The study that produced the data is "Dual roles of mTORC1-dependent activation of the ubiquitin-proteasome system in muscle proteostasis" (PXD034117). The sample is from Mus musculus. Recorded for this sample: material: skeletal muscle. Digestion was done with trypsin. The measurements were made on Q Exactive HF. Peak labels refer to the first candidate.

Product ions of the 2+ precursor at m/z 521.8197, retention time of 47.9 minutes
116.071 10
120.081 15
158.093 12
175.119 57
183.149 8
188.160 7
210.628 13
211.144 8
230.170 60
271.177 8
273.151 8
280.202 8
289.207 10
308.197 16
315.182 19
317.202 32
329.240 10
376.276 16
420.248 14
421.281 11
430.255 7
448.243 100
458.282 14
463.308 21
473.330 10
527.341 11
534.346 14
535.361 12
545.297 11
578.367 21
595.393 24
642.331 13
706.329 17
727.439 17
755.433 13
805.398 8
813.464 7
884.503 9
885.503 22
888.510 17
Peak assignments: 448.243 b2+; 230.170 whole tag; 175.119 y1+; 595.393 y5+; 578.367 y5-NH3+; 727.439 a5+; 308.197 internal-PLP; 420.248 a2+; 755.433 b5+; 158.093 y1-NH3+; 545.297 b3+; 421.281 internal-PLPL; 271.177 y2-NH3+
Candidate peptides: {"(+229.16)-MSPLPLR": "probable, 85%"}
Molecular formula: C44[13C]4H84N11[15N]O11S
Precursor error: +3.9 ppm
Protein: Histone deacetylase complex subunit SAP25 (Sap25, Q1EHW4)
Residues: 1-7
Protein's organism: Mus musculus